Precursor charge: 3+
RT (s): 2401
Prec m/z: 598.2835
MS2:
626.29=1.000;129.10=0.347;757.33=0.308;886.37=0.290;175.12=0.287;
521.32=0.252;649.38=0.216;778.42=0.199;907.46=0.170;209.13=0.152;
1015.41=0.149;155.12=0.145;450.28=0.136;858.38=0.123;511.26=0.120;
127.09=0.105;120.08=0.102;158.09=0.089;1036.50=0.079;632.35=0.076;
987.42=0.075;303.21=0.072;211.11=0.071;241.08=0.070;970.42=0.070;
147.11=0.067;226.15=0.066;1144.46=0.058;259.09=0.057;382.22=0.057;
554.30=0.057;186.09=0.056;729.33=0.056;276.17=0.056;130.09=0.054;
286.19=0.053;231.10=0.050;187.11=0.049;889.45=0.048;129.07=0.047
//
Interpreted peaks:
175.12 y1
303.21 y2
450.28 y3
521.32 y4
649.38 y5
778.42 y6
907.46 y7
1036.50 y8
382.22 b3
511.26 b4
626.29 b5
757.33 b6
886.37 b7
1015.41 b8
1144.46 b9
158.09 y1-NH3
286.19 y2-NH3
632.35 y5-NH3
889.45 y7-H2O
729.33 a6
858.38 a7
987.42 a8
231.10 EE-CO internal
241.08 EE-H2O internal
259.09 EE internal
276.17 FK internal
120.08 imm F
Candidate: [Carbamidomethyl]-RPAEDMEEEQAFKR - 70%; else another sequence or form - 30%
Observed mass: 1791.829 Da

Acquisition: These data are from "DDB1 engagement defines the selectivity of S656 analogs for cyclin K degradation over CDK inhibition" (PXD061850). The biological source of the sample is Homo sapiens. Sample conditions: strain: OCI-AML5; material: cells. The protease here was trypsin. Instrument and fragmentation method: Q Exactive HF, HCD.